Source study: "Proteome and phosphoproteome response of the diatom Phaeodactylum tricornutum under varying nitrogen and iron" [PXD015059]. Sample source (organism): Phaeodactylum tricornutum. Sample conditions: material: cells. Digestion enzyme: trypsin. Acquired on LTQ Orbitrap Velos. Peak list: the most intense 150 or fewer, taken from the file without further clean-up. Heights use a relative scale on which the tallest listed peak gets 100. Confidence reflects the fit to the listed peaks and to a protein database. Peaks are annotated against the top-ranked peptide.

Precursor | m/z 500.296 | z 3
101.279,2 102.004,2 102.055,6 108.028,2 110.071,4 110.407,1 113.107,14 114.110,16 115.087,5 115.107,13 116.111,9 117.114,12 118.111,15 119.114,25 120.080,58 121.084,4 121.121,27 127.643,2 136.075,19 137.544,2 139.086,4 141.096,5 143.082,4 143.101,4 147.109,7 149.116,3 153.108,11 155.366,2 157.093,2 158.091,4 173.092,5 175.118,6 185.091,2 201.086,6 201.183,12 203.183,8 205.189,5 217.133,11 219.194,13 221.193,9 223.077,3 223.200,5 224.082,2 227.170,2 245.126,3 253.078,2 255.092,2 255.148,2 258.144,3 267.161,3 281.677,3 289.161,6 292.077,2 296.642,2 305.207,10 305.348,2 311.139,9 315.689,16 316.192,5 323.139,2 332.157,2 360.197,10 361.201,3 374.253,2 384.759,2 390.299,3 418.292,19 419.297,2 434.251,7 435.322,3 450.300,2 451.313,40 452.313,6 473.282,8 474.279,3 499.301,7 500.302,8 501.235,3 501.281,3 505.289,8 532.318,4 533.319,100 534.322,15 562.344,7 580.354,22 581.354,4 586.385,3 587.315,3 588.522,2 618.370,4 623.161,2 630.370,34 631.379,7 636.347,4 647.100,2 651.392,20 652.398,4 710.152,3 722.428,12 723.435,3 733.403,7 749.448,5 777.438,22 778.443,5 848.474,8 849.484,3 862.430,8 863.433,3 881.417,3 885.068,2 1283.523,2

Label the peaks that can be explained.
b2 = 533.319, y1 = 451.313, b3 = 630.370, tag reporter = 121.121, tag reporter = 119.114, b4 = 777.438, y2 = 580.354, y3 = 651.392, b1 = 418.292, tag reporter = 114.110, b2 isotope = 534.322, tag reporter = 118.111, tag reporter = 113.107, tag reporter = 115.107, y4 = 722.428, tag reporter = 117.114, int(PF-CO) = 217.133, cleaved tag = 305.207, tag reporter = 116.111, b5 = 848.474, b3 isotope = 631.379, y2-H2O = 562.344, y1 isotope = 452.313, int(AE) = 201.086, immonium E = 102.055, int(AE-CO) = 173.092, a4 = 749.448, b4 isotope = 778.443, y3 isotope = 652.398, y2 isotope = 581.354, int(PF) = 245.126, y4 isotope = 723.435, b5 isotope = 849.484, y2-H2O++ = 281.677, a1 = 390.299, b1 isotope = 419.297

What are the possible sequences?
{"[+304.2054]-LDPFAAEK[+304.2054]": "high, 99%"}

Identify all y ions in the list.
y1, y2, y3 and y4.

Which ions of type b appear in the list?
b1, b2, b3, b4 and b5.

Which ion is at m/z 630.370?
m/z 630.370 corresponds to b3, i.e. the first 3 residues (LDP), charge 1+.